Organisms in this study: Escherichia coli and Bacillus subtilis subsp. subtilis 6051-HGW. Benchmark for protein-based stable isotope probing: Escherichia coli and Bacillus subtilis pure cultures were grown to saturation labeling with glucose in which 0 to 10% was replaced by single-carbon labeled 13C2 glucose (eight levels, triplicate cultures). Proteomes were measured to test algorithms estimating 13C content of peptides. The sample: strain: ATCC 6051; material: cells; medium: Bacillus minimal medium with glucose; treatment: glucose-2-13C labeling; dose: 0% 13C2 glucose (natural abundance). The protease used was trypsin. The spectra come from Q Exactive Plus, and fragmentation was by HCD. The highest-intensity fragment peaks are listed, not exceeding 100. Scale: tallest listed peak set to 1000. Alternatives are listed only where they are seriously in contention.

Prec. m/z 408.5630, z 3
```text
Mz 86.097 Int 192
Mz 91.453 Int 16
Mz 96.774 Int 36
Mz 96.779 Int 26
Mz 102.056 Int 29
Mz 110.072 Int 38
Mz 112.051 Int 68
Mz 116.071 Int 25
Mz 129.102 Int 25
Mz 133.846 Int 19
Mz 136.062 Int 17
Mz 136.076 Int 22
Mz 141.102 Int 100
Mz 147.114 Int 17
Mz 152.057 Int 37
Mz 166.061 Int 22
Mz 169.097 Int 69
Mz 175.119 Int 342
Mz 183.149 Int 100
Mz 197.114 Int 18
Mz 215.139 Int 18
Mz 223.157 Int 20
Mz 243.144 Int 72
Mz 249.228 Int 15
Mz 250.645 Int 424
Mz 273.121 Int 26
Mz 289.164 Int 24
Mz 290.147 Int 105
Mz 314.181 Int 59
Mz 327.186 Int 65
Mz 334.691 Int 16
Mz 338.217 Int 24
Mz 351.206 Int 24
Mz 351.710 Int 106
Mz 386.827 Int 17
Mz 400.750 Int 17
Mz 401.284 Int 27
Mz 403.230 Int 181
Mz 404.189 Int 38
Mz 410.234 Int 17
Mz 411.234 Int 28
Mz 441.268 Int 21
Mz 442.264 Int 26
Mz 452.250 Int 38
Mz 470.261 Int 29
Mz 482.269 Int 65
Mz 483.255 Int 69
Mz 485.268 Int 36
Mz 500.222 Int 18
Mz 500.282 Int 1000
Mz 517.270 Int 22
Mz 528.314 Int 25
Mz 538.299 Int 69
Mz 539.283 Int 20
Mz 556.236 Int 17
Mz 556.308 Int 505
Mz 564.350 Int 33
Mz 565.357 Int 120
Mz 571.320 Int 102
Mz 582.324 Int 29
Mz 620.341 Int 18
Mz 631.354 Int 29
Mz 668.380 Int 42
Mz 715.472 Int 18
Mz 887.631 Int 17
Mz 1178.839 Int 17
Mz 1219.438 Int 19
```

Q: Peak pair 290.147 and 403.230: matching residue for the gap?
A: The gap is 113.083, which matches leucine or isoleucine (L/I), residue mass 113.084.

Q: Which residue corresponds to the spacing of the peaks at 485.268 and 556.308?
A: The interval measures 71.040 and matches alanine (A), residue mass 71.037.

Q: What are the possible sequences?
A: NKLEAPAPIDR, 0.99

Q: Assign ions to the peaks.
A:
m/z 175.119: y1
m/z 290.147: y2
m/z 403.230: y3
m/z 500.282: y4
m/z 250.645: y4++
m/z 571.320: y5
m/z 668.380: y6
m/z 334.691: y6++
m/z 243.144: b2
m/z 485.268: b4
m/z 556.308: b5
m/z 327.186: b6++
m/z 411.234: b8++
m/z 273.121: y2-NH3
m/z 482.269: y4-H2O
m/z 483.255: y4-NH3
m/z 338.217: b3-H2O
m/z 538.299: b5-H2O
m/z 539.283: b5-NH3
m/z 528.314: a5
m/z 141.102: int. AP-CO
m/z 169.097: int. AP
m/z 442.264: int. KLEA
m/z 86.097: L/I immonium
m/z 102.056: E immonium

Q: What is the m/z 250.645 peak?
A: Ion y4++ is the peak at m/z 250.645: the last 4 residues (PIDR), charge 2+.

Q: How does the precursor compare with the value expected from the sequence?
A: The expected m/z is 408.5629, making the error +0.2 ppm.